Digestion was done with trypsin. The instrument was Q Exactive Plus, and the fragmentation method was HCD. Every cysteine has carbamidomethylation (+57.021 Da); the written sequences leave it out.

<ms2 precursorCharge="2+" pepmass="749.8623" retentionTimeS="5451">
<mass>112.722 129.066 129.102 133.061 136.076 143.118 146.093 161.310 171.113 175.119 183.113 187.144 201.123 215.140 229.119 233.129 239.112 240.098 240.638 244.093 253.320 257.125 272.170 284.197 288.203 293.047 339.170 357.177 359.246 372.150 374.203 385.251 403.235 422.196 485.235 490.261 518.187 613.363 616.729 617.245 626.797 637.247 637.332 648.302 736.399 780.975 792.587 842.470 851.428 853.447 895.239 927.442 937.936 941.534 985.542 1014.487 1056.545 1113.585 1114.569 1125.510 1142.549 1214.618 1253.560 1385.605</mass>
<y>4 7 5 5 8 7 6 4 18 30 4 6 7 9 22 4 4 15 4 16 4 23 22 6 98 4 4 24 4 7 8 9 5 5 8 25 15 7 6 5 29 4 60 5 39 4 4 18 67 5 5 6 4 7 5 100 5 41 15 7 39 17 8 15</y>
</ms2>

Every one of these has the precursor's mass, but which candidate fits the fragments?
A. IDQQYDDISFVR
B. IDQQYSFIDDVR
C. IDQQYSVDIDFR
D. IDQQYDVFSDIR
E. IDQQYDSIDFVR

D (IDQQYDVFSDIR). Counting the matched b and y ions gives 9 for A, 8 for B, 8 for C, 13 for D and 9 for E.

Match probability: 0.99
Annotated peaks: 136.076 imm(Y), 175.119 y1, 201.123 a2, 229.119 b2, 244.093 internal DQ, 257.125 internal QQ, 288.203 y2, 339.170 b3-18, 357.177 b3, 372.150 internal DQQ, 403.235 y3, 485.235 b4, 490.261 y4, 626.797 y10-18^2, 637.332 y5, 648.302 b5, 736.399 y6, 851.428 y7, 1014.487 y8, 1125.510 y9-17, 1142.549 y9